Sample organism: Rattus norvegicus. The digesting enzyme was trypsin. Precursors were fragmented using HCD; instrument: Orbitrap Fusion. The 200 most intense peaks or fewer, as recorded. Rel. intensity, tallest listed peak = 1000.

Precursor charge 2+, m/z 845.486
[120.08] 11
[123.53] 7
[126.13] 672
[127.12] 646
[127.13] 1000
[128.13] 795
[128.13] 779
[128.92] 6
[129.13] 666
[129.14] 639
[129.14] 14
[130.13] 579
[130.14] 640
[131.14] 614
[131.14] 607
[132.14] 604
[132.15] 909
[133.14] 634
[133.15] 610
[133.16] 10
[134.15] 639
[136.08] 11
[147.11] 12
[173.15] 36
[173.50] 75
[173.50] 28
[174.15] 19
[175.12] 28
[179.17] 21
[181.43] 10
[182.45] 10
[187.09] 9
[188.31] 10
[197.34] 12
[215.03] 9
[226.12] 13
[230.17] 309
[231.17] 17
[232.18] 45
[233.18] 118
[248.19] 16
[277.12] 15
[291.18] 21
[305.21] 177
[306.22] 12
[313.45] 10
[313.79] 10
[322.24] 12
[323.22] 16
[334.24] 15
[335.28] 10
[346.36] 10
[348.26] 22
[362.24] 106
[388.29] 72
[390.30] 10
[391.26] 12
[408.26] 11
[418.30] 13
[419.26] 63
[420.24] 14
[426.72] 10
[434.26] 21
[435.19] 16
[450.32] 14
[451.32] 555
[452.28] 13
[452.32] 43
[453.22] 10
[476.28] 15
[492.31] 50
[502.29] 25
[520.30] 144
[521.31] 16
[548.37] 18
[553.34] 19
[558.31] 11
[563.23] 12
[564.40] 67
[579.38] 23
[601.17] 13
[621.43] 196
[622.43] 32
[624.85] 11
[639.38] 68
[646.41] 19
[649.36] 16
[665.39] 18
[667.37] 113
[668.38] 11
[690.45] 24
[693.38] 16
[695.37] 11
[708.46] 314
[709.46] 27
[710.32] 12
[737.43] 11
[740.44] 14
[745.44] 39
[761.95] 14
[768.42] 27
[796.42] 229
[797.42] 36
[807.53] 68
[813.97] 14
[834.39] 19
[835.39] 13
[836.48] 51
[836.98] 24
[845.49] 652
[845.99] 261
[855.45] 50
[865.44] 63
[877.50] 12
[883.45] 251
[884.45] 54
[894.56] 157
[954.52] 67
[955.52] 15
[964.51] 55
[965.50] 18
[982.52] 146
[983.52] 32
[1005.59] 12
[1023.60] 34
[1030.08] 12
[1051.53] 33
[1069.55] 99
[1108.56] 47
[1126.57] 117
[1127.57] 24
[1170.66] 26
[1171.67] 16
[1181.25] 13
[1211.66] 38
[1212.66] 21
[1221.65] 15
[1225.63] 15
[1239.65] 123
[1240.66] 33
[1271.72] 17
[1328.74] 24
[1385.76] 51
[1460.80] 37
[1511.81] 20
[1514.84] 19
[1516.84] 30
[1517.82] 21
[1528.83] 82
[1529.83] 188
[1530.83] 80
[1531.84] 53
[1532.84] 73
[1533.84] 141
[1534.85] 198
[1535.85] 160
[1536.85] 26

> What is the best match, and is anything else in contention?
[TMTpro]-GGTFESVSGIK[TMTpro] (confidence 0.99)

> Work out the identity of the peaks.
120.08 [immonium F]; 126.13 [reporter ion]; 127.12 [reporter ion]; 127.13 [reporter ion]; 128.13 [reporter ion]; 128.13 [reporter ion]; 129.13 [reporter ion]; 129.14 [reporter ion]; 129.14 [reporter ion]; 130.13 [reporter ion]; 130.14 [reporter ion]; 131.14 [reporter ion]; 131.14 [reporter ion]; 132.14 [reporter ion]; 132.15 [reporter ion]; 133.14 [reporter ion]; 133.15 [reporter ion]; 133.16 [reporter ion]; 134.15 [reporter ion]; 277.12 [int. FE]; 305.21 [intact tag]; 306.22 [intact tag iso1]; 334.24 [a1]; 362.24 [b1]; 391.26 [a2]; 419.26 [b2]; 435.19 [int. GTFE]; 451.32 [y1]; 452.32 [y1 iso1]; 492.31 [a3]; 502.29 [b3-18]; 520.30 [b3]; 521.31 [b3 iso1]; 564.40 [y2]; 621.43 [y3]; 622.43 [y3 iso1]; 639.38 [a4]; 649.36 [b4-18]; 667.37 [b4]; 668.38 [b4 iso1]; 690.45 [y4-18]; 708.46 [y4]; 709.46 [y4 iso1]; 768.42 [a5]; 796.42 [b5]; 797.42 [b5 iso1]; 807.53 [y5]; 836.48 [p-18^2]; 836.98 [p-18^2 iso1]; 845.49 [p^2]; 845.99 [p^2 iso1]; 855.45 [a6]; 865.44 [b6-18]; 883.45 [b6]; 884.45 [b6 iso1]; 894.56 [y6]; 954.52 [a7]; 955.52 [a7 iso1]; 964.51 [b7-18]; 965.50 [b7-18 iso1]; 982.52 [b7]; 983.52 [b7 iso1]; 1005.59 [y7-18]; 1023.60 [y7]; 1051.53 [b8-18]; 1069.55 [b8]; 1108.56 [b9-18]; 1126.57 [b9]; 1127.57 [b9 iso1]; 1170.66 [y8]; 1171.67 [y8 iso1]; 1211.66 [a10]; 1212.66 [a10 iso1]; 1221.65 [b10-18]; 1239.65 [b10]; 1240.66 [b10 iso1]; 1271.72 [y9]; 1328.74 [y10]

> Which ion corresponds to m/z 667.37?
m/z 667.37 is b4: the first 4 residues (GGTF), charge 1+.

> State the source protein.
G-protein coupled receptor-associated sorting protein 1 (Gprasp1, Q920R4), residues 825 to 835.

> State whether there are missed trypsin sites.
None were missed.

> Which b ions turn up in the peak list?
b1, b2, b3, b4, b5, b6, b7, b8, b9 and b10.